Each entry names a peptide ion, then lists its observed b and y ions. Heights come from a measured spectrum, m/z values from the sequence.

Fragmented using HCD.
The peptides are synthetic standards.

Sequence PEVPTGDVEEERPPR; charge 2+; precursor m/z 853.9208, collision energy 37
175.119, 90 = y1
227.103, 999 = b2
272.172, 20 = y2
326.171, 240 = b3
369.224, 330 = y3
423.224, 10 = b4
506.265, 290 = y8^2+
525.326, 140 = y4
563.778, 20 = y9^2+
592.289, 40 = y10^2+
642.813, 30 = y11^2+
654.368, 110 = y5
691.339, 719 = y12^2+
696.320, 60 = b7
740.873, 450 = y13^2+
783.411, 80 = y6
805.394, 40 = y14^2+
912.453, 30 = y7
1011.522, 140 = y8
1126.549, 10 = y9
1183.570, 40 = y10
1284.618, 40 = y11
1338.617, 50 = b12
1381.671, 190 = y12

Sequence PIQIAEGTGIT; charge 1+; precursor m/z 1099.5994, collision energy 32
211.144, 110 = b2
339.203, 999 = b3
452.287, 290 = b4
523.324, 200 = b5
577.283, 20 = y6
648.320, 20 = y7
652.366, 130 = b6
709.388, 50 = b7
810.436, 40 = b8
867.457, 80 = b9
980.541, 20 = b10

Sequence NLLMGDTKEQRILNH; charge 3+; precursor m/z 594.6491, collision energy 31
156.077, 999 = y1
228.134, 699 = b2
270.120, 220 = y2
341.218, 480 = b3
383.204, 80 = y3
390.727, 60 = y6^2+
455.249, 20 = y7^2+
472.259, 10 = b4
569.820, 290 = y9^2+
627.333, 80 = y10^2+
643.830, 70 = b11^2+
652.389, 40 = y5
655.844, 579 = y11^2+
700.372, 70 = b12^2+
721.364, 939 = y12^2+
777.906, 899 = y13^2+
780.448, 70 = y6
813.935, 20 = b14^2+
834.448, 30 = y14^2+
909.490, 90 = y7
1037.585, 20 = y8
1138.633, 30 = y9
1286.652, 70 = b11
1310.681, 30 = y11
1399.736, 40 = b12

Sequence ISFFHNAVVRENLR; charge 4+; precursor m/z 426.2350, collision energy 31
175.119, 150 = y1
201.123, 70 = b2
288.203, 20 = y2
393.733, 20 = y6^2+
402.246, 30 = y3
403.227, 659 = y10^3+
443.267, 60 = y7^2+
452.249, 230 = y11^3+
478.785, 170 = y8^2+
501.272, 120 = y12^3+
530.283, 180 = y13^3+
531.289, 60 = y4
535.807, 919 = y9^2+
604.336, 999 = y10^2+
677.871, 849 = y11^2+

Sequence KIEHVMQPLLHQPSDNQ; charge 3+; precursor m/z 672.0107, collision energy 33
147.076, 999 = y1
242.186, 60 = b2
254.648, 40 = b4^2+
261.119, 120 = y2
304.182, 110 = b5^2+
369.702, 130 = b6^2+
371.229, 70 = b3
376.146, 20 = y3
433.731, 340 = b7^2+
482.258, 150 = b8^2+
508.288, 340 = b4
538.800, 70 = b9^2+
560.231, 120 = y5
595.342, 60 = b10^2+
607.356, 350 = b5
663.871, 210 = b11^2+
727.900, 320 = b12^2+
738.397, 260 = b6
776.427, 30 = b13^2+
819.943, 30 = b14^2+
866.455, 270 = b7
877.456, 150 = b15^2+
934.478, 120 = b16^2+
938.433, 20 = y8
943.465, 70 = y16^2+
1076.592, 40 = b9
1148.569, 50 = y10
1189.676, 120 = b10
1326.735, 40 = b11
1454.794, 20 = b12

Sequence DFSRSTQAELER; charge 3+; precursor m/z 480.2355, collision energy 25
175.119, 50 = y1
263.103, 110 = b2
304.162, 60 = y2
309.166, 30 = y5^2+
347.661, 10 = b6^2+
411.691, 40 = b7^2+
417.246, 210 = y3
447.209, 40 = b8^2+
506.236, 10 = b4
545.286, 40 = y9^2+
546.288, 220 = y4
588.802, 999 = y10^2+
593.268, 20 = b5
617.325, 360 = y5
662.336, 30 = y11^2+
694.315, 70 = b6
745.384, 40 = y6
822.374, 60 = b7
893.411, 30 = b8